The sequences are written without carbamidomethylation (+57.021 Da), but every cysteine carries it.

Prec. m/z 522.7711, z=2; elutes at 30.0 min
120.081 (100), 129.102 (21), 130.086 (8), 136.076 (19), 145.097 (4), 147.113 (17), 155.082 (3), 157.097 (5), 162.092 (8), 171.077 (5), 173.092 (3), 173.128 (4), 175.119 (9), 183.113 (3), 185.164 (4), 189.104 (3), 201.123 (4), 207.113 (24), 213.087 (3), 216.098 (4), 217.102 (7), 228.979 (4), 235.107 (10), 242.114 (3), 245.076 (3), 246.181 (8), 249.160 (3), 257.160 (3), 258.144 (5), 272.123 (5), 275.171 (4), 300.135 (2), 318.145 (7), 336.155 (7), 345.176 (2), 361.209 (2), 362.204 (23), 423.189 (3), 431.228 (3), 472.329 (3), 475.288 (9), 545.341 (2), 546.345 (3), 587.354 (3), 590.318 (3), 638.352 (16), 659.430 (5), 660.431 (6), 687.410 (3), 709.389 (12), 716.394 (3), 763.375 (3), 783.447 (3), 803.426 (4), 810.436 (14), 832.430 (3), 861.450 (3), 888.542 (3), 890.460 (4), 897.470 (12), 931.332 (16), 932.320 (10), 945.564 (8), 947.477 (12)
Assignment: FSTAYISQK
Certainty: very strong, 99%
Chemical formula: C48H73N11O15
Monoisotopic mass: 1043.5288 Da
Precursor error: -1.1 ppm
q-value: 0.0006
Observed mass: 1043.528 Da
Residues the ladder does not order: none
Assigned peaks:
120.081 100 Imm-F
129.102 21 y1-H2O
130.086 8 y1-NH3
136.076 19 Imm-Y
145.097 4 internal TA-CO
147.113 17 y1
155.082 3 internal TA-H2O
157.097 5 none
162.092 8 none
171.077 5 none
173.092 3 internal TA
173.128 4 internal IS-CO
175.119 9 none
183.113 3 internal IS-H2O
185.164 4 none
189.104 3 none
201.123 4 internal IS
207.113 24 a2
213.087 3 none
216.098 4 internal SQ
217.102 7 none
228.979 4 none
235.107 10 b2
242.114 3 none
245.076 3 none
246.181 8 none
249.160 3 none
257.160 3 y2-H2O
258.144 5 y2-NH3
272.123 5 none
275.171 4 y2
300.135 2 none
318.145 7 b3-H2O
336.155 7 b3
345.176 2 y3-NH3
361.209 2 none
362.204 23 y3
423.189 3 internal STAY
431.228 3 none
472.329 3 none
475.288 9 y4
545.341 2 none
546.345 3 none
587.354 3 none
590.318 3 none
638.352 16 y5
659.430 5 none
660.431 6 none
687.410 3 none
709.389 12 y6
716.394 3 none
763.375 3 none
783.447 3 none
803.426 4 none
810.436 14 y7
832.430 3 none
861.450 3 none
888.542 3 none
890.460 4 none
897.470 12 y8
931.332 16 none
932.320 10 none
945.564 8 none
947.477 12 none

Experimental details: Recorded for this sample: organism: Metallosphaera javensis and Candidatus Micrarchaeota ARM-1; material: whole cells; treatment: co-culture with symbiont ARM-1. Cleavage enzyme: trypsin. Note that the data were acquired on Orbitrap Exploris 480 with HCD fragmentation.